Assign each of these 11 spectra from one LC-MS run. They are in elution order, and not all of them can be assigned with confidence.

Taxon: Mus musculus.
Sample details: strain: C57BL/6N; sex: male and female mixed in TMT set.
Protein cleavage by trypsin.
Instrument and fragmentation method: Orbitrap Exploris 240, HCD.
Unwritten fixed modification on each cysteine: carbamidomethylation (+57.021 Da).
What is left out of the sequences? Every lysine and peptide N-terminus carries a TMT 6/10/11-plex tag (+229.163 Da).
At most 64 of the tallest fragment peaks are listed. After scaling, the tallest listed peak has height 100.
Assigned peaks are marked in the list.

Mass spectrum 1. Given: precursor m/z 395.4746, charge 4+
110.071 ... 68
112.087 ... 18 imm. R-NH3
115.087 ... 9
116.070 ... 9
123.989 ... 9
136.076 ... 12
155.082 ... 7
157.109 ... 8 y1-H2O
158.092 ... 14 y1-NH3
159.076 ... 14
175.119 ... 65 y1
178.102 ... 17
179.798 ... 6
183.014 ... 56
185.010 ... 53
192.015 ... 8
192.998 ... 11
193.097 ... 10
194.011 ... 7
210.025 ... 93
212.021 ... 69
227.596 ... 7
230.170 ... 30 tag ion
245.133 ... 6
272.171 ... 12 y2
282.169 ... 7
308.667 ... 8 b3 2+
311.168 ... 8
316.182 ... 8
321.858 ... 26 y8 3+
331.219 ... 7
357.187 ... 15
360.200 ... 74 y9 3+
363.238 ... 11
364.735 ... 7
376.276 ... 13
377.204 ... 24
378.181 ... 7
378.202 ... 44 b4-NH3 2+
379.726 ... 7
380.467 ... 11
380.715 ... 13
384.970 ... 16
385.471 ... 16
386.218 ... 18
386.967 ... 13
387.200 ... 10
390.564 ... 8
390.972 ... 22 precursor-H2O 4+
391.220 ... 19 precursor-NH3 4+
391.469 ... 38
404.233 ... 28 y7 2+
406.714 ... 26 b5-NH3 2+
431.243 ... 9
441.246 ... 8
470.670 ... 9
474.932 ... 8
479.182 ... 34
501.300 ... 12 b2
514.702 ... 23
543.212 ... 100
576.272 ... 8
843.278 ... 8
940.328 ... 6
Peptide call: RDDRGPPQRPR (very low)

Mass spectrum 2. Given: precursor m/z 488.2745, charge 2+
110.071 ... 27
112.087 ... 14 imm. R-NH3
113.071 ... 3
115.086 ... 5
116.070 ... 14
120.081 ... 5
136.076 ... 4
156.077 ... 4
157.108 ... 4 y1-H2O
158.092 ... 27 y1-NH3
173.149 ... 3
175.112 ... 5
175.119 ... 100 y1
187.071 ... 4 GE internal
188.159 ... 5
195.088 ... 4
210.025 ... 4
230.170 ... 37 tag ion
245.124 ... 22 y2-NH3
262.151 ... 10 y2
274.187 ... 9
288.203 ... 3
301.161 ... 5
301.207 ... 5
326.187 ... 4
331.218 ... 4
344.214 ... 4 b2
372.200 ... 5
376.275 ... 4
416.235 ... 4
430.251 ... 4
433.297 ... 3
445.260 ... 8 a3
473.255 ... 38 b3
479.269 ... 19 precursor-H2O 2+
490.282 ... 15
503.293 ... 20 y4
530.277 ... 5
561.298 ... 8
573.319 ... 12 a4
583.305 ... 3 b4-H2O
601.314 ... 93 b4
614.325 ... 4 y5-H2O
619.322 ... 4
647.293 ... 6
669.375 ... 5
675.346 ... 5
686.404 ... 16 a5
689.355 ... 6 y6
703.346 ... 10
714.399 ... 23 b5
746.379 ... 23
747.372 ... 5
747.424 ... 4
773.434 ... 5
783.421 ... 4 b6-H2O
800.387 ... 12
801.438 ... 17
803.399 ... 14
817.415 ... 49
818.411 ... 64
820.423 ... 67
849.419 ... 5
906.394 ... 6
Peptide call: GGEQISR (high)
Calculated monoisotopic mass: 974.5348 Da; Bond coverage: 6 of 6; Order not shown by the fragments: none

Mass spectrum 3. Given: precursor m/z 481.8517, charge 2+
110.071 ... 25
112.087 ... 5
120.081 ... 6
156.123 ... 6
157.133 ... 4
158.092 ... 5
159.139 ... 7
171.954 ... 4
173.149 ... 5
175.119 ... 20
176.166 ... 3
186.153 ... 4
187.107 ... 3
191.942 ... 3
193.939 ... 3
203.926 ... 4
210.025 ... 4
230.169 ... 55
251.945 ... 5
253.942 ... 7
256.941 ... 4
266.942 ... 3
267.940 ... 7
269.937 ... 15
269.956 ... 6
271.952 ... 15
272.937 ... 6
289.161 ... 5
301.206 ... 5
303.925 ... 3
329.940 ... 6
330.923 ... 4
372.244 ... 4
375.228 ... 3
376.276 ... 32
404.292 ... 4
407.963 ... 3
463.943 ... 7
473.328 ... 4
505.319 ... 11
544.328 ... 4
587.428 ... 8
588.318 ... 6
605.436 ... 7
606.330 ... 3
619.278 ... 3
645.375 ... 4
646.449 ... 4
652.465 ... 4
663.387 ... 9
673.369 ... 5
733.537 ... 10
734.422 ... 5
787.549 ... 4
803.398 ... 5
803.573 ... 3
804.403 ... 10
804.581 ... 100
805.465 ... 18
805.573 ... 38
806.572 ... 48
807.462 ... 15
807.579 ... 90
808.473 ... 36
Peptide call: not identified

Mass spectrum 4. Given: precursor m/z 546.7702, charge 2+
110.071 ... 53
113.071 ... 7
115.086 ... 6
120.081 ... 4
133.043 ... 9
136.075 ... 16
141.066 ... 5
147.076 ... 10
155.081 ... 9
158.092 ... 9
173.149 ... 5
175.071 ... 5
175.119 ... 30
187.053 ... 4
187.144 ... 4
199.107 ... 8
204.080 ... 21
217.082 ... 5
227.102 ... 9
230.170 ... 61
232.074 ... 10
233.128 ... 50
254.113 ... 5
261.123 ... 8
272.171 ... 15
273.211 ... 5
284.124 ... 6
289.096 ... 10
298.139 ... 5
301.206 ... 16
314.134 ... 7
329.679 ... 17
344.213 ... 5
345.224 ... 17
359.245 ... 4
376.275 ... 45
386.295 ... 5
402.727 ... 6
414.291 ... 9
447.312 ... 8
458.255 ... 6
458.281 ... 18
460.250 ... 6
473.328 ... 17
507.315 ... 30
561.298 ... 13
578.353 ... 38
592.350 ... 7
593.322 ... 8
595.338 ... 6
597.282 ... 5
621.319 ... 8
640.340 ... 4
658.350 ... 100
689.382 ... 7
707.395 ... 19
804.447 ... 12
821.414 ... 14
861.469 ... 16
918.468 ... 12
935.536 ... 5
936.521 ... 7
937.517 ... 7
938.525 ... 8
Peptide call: no confident match

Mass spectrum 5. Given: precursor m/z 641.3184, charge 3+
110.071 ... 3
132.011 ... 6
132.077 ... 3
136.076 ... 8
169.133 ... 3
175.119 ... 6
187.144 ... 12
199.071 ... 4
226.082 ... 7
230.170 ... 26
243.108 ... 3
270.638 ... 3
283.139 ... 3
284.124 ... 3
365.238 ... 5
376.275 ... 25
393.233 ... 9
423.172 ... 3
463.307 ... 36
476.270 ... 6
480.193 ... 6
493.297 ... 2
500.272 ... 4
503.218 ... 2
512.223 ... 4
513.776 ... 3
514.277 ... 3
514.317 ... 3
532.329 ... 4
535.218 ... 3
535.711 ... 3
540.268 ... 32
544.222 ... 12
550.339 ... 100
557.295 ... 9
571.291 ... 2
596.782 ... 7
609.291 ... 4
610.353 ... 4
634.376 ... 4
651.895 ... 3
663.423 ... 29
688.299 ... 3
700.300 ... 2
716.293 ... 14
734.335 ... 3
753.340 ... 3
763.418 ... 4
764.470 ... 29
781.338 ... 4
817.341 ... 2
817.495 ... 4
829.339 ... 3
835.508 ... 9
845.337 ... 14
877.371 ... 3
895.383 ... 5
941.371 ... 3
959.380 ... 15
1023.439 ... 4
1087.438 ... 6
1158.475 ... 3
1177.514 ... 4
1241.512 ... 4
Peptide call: no peptide assigned

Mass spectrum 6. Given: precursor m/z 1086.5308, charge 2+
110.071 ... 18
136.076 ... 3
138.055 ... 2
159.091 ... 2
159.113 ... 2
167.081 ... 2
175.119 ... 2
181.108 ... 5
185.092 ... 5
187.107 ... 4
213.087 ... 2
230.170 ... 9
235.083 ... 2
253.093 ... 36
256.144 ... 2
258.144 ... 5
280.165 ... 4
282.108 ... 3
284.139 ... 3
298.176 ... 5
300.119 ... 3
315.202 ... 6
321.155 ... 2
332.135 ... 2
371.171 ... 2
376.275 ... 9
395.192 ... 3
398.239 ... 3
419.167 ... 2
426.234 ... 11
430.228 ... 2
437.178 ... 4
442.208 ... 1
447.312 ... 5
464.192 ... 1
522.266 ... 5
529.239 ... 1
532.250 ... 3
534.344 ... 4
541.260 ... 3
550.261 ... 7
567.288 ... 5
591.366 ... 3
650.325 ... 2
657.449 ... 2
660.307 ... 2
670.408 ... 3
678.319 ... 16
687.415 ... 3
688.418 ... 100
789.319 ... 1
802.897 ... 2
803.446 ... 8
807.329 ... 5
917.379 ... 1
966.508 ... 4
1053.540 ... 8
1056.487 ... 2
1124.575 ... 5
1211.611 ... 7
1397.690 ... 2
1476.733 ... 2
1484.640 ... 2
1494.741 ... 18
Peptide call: no confident match

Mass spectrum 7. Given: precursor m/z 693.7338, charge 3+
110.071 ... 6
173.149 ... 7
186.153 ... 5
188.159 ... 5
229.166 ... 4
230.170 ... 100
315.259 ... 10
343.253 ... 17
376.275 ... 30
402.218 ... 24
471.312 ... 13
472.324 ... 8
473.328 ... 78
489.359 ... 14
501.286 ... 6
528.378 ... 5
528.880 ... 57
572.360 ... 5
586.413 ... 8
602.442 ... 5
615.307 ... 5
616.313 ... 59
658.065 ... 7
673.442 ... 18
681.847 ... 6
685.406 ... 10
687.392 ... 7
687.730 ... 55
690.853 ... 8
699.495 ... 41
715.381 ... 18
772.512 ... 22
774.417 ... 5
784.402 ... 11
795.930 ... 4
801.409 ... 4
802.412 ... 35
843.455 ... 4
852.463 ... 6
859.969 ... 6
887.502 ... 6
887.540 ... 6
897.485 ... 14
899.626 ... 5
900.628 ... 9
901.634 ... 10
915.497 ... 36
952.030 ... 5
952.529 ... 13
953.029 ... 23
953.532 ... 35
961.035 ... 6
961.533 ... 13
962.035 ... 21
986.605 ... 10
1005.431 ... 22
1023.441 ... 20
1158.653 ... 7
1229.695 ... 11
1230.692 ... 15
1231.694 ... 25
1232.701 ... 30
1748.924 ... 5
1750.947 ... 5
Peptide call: none found

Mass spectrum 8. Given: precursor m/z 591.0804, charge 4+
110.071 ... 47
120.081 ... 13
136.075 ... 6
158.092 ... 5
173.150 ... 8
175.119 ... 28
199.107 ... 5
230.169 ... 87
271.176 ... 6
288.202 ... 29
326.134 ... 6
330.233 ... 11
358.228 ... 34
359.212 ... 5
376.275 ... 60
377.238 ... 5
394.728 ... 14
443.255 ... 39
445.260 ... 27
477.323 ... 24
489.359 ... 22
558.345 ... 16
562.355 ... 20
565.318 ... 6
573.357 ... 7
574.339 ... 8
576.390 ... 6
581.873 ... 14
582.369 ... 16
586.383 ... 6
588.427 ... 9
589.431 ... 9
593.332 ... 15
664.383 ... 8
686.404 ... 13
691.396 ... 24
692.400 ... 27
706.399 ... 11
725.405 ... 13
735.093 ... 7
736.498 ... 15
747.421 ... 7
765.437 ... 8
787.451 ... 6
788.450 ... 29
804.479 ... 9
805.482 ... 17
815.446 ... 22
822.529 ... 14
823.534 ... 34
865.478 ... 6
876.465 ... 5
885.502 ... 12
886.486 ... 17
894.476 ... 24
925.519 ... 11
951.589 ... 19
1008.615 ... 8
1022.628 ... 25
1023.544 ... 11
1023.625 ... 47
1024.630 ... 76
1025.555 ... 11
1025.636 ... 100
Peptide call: no confident match

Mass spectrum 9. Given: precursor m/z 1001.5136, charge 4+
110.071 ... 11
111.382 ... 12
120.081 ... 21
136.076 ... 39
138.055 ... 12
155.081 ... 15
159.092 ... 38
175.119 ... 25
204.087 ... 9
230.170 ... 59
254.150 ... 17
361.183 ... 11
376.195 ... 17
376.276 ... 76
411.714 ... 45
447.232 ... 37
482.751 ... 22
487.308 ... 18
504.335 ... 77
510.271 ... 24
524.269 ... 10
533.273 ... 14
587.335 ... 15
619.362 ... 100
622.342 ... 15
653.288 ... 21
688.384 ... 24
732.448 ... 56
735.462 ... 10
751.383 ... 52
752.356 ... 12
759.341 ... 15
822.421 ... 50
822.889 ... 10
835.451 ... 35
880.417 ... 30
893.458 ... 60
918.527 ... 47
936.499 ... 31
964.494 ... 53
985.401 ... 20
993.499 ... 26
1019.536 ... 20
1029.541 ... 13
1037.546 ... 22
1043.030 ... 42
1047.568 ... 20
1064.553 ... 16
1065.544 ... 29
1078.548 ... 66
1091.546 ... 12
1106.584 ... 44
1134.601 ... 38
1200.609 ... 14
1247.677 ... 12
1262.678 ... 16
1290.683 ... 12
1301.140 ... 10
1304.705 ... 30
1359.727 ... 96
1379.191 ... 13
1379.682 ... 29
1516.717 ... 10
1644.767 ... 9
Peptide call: unassigned

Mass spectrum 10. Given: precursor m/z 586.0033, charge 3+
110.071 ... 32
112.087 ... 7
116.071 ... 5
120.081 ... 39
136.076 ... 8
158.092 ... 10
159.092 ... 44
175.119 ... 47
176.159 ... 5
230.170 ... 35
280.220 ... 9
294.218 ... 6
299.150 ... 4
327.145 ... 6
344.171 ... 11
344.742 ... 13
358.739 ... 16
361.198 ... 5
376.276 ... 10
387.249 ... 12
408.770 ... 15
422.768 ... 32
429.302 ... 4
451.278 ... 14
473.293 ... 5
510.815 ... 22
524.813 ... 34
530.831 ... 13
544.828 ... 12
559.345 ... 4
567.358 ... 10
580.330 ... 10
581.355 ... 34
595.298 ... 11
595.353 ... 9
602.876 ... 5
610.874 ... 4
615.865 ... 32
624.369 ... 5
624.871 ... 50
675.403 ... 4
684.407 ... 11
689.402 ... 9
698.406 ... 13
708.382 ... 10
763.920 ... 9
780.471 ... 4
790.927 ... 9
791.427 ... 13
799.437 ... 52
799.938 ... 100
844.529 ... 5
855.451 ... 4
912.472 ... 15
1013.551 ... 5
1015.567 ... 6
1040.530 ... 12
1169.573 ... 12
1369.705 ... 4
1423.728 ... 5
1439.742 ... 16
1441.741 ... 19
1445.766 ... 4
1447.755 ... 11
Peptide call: unidentified

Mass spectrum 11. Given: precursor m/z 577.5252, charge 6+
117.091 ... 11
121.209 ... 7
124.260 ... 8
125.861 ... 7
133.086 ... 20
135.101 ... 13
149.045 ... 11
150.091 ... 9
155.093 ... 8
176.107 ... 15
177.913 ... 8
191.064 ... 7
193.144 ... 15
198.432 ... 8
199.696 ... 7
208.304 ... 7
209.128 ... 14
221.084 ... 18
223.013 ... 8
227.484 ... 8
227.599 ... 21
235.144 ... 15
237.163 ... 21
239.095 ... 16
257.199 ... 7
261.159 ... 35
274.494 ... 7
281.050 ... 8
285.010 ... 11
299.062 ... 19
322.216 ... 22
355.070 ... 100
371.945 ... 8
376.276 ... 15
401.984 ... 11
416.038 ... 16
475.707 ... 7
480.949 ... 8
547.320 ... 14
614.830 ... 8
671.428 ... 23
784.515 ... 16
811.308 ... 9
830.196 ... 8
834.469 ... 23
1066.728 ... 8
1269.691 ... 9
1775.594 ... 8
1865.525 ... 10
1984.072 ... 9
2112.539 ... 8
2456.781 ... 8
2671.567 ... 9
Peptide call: unidentified